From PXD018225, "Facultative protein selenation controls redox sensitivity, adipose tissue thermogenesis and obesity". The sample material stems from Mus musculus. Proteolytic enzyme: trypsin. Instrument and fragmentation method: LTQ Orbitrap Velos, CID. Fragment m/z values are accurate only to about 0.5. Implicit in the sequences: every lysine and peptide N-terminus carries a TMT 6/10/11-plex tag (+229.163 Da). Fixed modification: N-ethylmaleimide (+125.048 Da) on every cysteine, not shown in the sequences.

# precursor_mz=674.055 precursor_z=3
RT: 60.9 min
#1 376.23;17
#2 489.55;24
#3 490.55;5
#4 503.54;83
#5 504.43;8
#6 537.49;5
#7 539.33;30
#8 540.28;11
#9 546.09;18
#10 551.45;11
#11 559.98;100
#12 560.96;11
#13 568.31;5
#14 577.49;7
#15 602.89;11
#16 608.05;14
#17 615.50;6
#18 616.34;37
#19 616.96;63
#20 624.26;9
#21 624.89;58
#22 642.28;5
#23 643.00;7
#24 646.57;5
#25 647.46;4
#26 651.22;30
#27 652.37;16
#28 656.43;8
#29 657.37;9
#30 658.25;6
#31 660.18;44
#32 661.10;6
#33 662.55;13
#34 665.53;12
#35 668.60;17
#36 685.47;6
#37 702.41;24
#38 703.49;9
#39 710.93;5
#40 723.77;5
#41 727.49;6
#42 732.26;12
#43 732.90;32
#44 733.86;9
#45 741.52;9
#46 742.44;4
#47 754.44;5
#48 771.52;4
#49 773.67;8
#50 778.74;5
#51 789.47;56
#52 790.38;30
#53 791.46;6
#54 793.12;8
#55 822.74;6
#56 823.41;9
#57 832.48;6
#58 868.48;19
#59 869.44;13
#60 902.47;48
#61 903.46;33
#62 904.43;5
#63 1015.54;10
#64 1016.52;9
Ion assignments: 376.23: y1, 539.33: y2, 702.41: y3, 789.47: y4, 902.47: y5, 1015.54: y6, 568.31: b3, 754.44: b4, 868.48: b5, 503.54: b6++, 559.98: b7++, 616.34: b8++, 660.18: b9++, 741.52: b10++, 540.28: y2 13C, 703.49: y3 13C, 790.38: y4 13C, 869.44: b5 13C, 903.46: y5 13C
Call: QPLWNHLLSYYK
Match confidence: very high, 99%
Formula: C92[13C]8H148N20[15N]2O22; Monoisotopic mass: 2019.1348 Da; Share of listed intensity explained: 52%; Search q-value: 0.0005; Organism: Mus musculus; Neutral mass: 2019.143 Da